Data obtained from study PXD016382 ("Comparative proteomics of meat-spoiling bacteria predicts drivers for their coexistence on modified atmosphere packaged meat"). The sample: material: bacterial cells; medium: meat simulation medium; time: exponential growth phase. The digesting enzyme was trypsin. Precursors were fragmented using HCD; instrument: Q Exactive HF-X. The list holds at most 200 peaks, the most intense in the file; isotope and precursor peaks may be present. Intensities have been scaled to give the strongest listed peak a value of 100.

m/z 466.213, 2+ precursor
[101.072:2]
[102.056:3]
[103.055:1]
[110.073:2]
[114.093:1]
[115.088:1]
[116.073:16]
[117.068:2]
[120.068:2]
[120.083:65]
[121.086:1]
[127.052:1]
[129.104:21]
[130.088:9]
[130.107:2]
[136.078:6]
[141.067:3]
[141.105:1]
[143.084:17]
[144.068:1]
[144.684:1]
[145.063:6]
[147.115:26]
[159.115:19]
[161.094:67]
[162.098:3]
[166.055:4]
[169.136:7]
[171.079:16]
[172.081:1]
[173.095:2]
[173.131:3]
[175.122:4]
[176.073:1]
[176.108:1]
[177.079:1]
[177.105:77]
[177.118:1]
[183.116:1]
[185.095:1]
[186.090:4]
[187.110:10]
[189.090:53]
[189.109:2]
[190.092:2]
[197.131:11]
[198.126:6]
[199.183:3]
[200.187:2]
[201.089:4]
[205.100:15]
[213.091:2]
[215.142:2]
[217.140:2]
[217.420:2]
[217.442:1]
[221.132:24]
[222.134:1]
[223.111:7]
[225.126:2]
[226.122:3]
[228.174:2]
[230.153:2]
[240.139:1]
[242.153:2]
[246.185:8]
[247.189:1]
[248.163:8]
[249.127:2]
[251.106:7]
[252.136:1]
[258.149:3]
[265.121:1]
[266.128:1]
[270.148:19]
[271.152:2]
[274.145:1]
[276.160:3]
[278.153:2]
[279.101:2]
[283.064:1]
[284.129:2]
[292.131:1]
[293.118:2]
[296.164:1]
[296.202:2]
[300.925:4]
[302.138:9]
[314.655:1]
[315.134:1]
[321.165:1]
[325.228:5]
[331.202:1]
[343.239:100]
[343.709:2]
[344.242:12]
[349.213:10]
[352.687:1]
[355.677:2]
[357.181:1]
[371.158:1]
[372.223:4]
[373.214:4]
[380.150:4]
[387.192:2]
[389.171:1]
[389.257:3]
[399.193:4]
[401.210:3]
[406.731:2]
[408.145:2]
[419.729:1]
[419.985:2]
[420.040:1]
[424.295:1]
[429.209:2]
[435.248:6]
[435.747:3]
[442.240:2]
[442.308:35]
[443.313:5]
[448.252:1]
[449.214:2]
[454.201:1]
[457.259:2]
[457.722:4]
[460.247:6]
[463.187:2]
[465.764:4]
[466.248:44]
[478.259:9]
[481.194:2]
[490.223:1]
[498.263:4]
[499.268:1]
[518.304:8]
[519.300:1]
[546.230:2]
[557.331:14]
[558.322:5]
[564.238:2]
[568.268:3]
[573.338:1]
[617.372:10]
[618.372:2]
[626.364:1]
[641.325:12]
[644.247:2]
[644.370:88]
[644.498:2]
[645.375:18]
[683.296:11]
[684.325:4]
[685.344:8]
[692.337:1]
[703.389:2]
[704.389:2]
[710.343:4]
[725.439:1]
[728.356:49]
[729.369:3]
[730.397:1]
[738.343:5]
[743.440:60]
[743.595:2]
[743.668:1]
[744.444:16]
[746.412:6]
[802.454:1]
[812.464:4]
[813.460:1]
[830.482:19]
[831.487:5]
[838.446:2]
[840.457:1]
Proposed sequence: TFDYEEK, probability 90%
Modified residues: none
Formula: C42H58N8O16
Species: Brochothrix thermosphacta
Observed mass: 930.411 Da
Residues whose order the peaks leave open: T1-F2, Y4-E5
Assignments: 102.056 -> imm(E), 120.083 -> imm(F), 121.086 -> imm(F)+i, 129.104 -> y1-H2O, 130.088 -> y1-NH3, 130.107 -> y1-H2O+i, 136.078 -> imm(Y), 147.115 -> y1, 221.132 -> a2, 222.134 -> a2+i, 249.127 -> b2, 258.149 -> y2-H2O, 276.160 -> y2, 387.192 -> y3-H2O, 568.268 -> y4, 683.296 -> y5
Probably mixed in: GGAEVETLR (2+, m/z 466.25): 175.122 -> y1, 186.090 -> b3, 315.134 -> b4, 389.257 -> y3, 518.304 -> y4, 617.372 -> y5, 746.412 -> y6